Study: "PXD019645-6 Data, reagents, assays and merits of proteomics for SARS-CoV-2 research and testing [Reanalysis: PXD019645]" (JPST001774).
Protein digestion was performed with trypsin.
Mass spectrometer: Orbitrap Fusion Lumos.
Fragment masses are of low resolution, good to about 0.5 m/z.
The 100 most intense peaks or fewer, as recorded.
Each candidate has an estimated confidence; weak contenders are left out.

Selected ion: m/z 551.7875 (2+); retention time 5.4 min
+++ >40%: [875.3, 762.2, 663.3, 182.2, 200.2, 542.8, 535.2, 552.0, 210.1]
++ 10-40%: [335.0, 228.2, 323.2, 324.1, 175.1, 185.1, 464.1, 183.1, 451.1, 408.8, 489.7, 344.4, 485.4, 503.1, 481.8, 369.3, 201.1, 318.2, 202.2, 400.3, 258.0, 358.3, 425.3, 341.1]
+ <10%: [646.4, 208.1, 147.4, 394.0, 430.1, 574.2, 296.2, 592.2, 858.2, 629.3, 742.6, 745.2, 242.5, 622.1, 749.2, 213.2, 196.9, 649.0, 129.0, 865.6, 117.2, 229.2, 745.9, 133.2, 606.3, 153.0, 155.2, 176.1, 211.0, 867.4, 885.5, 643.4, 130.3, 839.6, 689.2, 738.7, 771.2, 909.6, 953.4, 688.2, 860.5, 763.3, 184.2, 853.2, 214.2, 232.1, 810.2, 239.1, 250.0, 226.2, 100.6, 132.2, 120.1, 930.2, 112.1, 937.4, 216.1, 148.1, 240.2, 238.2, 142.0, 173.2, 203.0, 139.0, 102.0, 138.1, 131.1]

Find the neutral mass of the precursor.
The value is 1101.560 Da, the product of (m/z − 1.00728) and 2.

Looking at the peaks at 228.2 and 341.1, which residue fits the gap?
The peaks are 112.9 apart, matching leucine or isoleucine (L/I) with residue mass 113.1.

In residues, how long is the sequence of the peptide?
Peptide length = 9 residues.

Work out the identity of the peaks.
  175.1 y1 +R
  335.0 y2 +C[Carbamidomethyl]
  464.1 y3 +E
  535.2 y4 +A
  663.3 y5 +Q
  762.2 y6 +V
  875.3 y7 +I
  228.2 b2 +QV
  341.1 b3 +I
  210.1 b2-H2O
  200.2 a2
  323.2 b3-H2O or y5-H2O++
  542.8 p-H2O++
  763.3 y6 iso1

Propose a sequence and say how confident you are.
1. QVIVQAEC[Carbamidomethyl]R - 99%